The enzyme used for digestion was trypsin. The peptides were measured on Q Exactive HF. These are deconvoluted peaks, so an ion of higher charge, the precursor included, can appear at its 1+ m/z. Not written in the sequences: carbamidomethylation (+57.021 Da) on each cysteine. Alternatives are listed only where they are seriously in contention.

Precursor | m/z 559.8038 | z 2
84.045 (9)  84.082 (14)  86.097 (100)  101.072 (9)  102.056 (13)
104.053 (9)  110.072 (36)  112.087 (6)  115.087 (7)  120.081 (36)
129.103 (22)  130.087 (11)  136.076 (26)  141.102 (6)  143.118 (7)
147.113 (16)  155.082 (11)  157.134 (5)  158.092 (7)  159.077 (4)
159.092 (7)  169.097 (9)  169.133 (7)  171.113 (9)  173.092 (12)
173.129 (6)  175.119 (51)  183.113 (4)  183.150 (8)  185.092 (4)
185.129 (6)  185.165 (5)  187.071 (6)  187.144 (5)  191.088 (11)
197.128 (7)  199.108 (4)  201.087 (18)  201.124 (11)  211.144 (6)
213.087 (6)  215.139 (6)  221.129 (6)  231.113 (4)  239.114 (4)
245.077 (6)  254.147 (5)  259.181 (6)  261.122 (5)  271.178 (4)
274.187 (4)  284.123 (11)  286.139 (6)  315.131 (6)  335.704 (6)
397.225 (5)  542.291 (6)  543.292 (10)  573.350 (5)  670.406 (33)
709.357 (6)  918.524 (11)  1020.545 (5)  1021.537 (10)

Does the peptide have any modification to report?
No, none.

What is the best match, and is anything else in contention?
AETFPWLVR 0.99

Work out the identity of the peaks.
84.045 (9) [imm E-H2O]  84.082 (14) [unassigned]  86.097 (100) [imm L/I]  101.072 (9) [unassigned]  102.056 (13) [imm E]
104.053 (9) [unassigned]  110.072 (36) [unassigned]  112.087 (6) [imm R-NH3]  115.087 (7) [unassigned]  120.081 (36) [imm F]
129.103 (22) [unassigned]  130.087 (11) [unassigned]  136.076 (26) [unassigned]  141.102 (6) [unassigned]  143.118 (7) [unassigned]
147.113 (16) [unassigned]  155.082 (11) [unassigned]  157.134 (5) [unassigned]  158.092 (7) [y1-NH3]  159.077 (4) [unassigned]
159.092 (7) [imm W]  169.097 (9) [unassigned]  169.133 (7) [unassigned]  171.113 (9) [unassigned]  173.092 (12) [a2]
173.129 (6) [unassigned]  175.119 (51) [y1]  183.113 (4) [unassigned]  183.150 (8) [unassigned]  185.092 (4) [unassigned]
185.129 (6) [unassigned]  185.165 (5) [unassigned]  187.071 (6) [unassigned]  187.144 (5) [unassigned]  191.088 (11) [unassigned]
197.128 (7) [unassigned]  199.108 (4) [unassigned]  201.087 (18) [b2]  201.124 (11) [unassigned]  211.144 (6) [unassigned]
213.087 (6) [unassigned]  215.139 (6) [unassigned]  221.129 (6) [unassigned]  231.113 (4) [unassigned]  239.114 (4) [unassigned]
245.077 (6) [unassigned]  254.147 (5) [unassigned]  259.181 (6) [unassigned]  261.122 (5) [unassigned]  271.178 (4) [unassigned]
274.187 (4) [y2]  284.123 (11) [b3-H2O]  286.139 (6) [unassigned]  315.131 (6) [unassigned]  335.704 (6) [y5²⁺]
397.225 (5) [int(PWL)]  542.291 (6) [unassigned]  543.292 (10) [unassigned]  573.350 (5) [y4]  670.406 (33) [y5]
709.357 (6) [unassigned]  918.524 (11) [y7]  1020.545 (5) [unassigned]  1021.537 (10) [unassigned]

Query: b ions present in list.
b2.